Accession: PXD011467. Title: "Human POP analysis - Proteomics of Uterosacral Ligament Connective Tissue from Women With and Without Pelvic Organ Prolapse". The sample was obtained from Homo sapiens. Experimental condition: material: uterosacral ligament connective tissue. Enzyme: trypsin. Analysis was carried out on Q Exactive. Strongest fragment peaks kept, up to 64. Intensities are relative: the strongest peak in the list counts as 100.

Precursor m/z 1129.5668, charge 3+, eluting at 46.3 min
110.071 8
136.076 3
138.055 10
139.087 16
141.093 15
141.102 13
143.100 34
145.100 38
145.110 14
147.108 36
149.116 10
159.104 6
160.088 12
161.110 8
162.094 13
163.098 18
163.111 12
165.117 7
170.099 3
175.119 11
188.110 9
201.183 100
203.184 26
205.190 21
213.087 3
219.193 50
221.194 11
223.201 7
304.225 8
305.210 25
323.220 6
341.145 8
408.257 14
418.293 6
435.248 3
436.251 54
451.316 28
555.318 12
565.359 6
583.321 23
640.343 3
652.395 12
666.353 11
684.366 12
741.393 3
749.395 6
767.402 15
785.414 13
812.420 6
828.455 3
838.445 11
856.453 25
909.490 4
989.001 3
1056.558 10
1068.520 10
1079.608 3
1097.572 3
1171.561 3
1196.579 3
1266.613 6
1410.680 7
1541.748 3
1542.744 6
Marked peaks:
451.32,y1 +K(+304.21)
565.36,y2 +N
652.40,y3 +S
909.49,y5 +QE
1056.56,y6 +F
989.00,y11^2
436.25,b1 +(+304.21)-M
583.32,b2 +F
684.37,b3 +T
785.41,b4 +T
856.45,b5 +A
1068.52,b7 +PD
1196.58,b8 +Q
1410.68,b10 +VD
666.35,b3-H2O
767.40,b4-H2O
838.45,b5-H2O
408.26,a1
828.46,a5
341.15,int. PDQ
305.21,intact tag
Interpretation: (+304.21)-MFTTAPDQVDK(+304.21)EDEDFQESNK(+304.21) (confidence 99%)
PTMs: an iTRAQ 8-plex tag on the N-terminus, an iTRAQ 8-plex tag on K11 and an iTRAQ 8-plex tag on K21
Monoisotopic mass: 3385.6752 Da
Cleavages seen: 13 of 20
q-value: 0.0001
Protein: Ceruloplasmin (CP, P00450)
Location: 599-619
Measured neutral mass: 3385.679 Da
Residues the ladder does not order: P6-D7, V9-D10, K11-D15, Q17-E18